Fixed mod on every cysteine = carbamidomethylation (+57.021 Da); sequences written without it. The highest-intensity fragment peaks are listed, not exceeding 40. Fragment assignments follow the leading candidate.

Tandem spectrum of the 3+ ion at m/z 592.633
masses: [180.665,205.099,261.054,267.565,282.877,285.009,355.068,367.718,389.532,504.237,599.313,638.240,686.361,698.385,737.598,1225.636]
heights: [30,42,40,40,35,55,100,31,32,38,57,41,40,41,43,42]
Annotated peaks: 504.237: y9^2, 599.313: b5, 698.385: b6
Rank 1: LAREEVAPADM(+15.99)TSLEK (possible, 60%)

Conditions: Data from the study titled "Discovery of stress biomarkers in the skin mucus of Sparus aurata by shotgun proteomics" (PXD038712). Species: Sparus aurata. Experimental condition: material: skin mucus; treatment: hypoxia. Peptides were produced with trypsin as the protease. The peptides were measured on Q Exactive.